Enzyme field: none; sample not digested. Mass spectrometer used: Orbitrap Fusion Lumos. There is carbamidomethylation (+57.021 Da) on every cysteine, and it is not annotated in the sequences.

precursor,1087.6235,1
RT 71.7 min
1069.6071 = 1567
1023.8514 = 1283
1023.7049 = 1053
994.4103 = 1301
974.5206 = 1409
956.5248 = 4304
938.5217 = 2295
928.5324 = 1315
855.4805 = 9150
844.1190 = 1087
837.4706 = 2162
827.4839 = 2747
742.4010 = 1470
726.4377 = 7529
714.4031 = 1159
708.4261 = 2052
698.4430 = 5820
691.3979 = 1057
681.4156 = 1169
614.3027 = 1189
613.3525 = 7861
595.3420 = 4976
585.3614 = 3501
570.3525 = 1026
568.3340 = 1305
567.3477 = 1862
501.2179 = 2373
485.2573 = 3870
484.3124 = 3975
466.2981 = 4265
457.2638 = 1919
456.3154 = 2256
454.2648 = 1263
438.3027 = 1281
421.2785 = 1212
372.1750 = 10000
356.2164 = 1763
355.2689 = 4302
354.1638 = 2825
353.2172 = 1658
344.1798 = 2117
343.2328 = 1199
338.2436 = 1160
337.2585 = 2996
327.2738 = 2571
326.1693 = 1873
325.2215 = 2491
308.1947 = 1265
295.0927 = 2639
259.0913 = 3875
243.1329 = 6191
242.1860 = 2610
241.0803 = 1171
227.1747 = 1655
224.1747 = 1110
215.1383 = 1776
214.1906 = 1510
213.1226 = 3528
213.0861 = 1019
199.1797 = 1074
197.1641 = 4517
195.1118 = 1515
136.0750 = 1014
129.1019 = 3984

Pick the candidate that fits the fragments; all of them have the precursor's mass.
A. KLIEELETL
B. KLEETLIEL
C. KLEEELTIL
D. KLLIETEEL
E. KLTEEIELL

A = KLIEELETL. Matched b and y ions stand at 7 for A, 4 for B, 3 for C, 5 for D and 4 for E.

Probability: 0.99
Marked peaks: 214.19 is a2, 215.14 is y2-H2O, 242.19 is b2, 327.27 is a3, 344.18 is y3-H2O, 354.16 is IEE-H2O internal, 355.27 is b3, 356.22 is LIE internal, 372.18 is IEE internal, 456.32 is a4, 457.26 is y4-H2O, 466.30 is b4-H2O, 484.31 is b4, 485.26 is LIEE internal, 501.22 is EELE internal, 585.36 is a5, 595.34 is b5-H2O, 613.35 is b5, 698.44 is a6, 708.43 is b6-H2O, 726.44 is b6, 827.48 is a7, 837.47 is b7-H2O, 855.48 is b7, 928.53 is a8, 938.52 is b8-H2O, 956.52 is b8, 1069.61 is p-H2O